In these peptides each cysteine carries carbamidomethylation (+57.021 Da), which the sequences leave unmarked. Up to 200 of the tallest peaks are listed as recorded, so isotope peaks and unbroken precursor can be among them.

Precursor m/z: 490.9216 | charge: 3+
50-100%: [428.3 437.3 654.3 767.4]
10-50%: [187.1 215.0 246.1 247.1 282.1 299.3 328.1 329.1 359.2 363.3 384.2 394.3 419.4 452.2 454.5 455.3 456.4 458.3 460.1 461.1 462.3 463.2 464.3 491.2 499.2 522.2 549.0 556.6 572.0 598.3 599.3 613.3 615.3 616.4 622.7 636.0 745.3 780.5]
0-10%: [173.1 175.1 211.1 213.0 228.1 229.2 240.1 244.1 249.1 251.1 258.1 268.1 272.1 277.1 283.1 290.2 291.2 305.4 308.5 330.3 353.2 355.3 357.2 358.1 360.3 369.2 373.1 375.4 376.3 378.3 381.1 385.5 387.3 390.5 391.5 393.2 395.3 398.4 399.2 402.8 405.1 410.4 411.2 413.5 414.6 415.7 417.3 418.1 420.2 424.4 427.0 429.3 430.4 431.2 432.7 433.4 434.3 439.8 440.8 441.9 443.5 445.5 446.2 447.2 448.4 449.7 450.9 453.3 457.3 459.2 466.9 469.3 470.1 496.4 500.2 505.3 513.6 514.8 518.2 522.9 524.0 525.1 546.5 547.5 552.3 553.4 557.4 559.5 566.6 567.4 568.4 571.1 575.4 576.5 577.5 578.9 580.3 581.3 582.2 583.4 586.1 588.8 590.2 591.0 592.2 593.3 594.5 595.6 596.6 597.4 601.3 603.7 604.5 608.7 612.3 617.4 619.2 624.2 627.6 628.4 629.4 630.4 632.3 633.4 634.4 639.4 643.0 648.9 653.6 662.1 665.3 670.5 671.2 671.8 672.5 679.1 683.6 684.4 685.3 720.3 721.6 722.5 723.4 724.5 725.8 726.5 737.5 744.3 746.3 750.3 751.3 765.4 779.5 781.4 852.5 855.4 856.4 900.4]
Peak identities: y1 175.1, y2 246.1, y3 359.2, y5 616.4, y6 745.3, y7²⁺ 437.3, y9²⁺ 522.2, y10²⁺ 572.0, y11²⁺ 636.0, b5 499.2, b6 598.3, b11²⁺ 613.3, b12²⁺ 648.9, b8²⁺ or b4 428.3, b5 13C 500.2, y5 13C 617.4, y6 13C 746.3
Best match: AQ[Deamidated]QVAVQEQEIAR
Probability: 75%
Runners-up: AQQ[Deamidated]VAVQEQEIAR - 20%
Observed mass: 1469.743 Da

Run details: Species in the dataset: Mus musculus and Rattus norvegicus. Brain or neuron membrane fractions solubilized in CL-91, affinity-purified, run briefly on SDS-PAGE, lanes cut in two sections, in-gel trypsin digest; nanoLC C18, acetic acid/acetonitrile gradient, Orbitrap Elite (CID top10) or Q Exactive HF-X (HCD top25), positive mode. The sample: material: brain membrane fraction; treatment: affinity purification with anti-TAFA2; method: Orbitrap Elite, CID top10. The protease used was trypsin. Fragment ions were generated by CID. Fragments were measured at unit resolution, so match them within 0.5 m/z.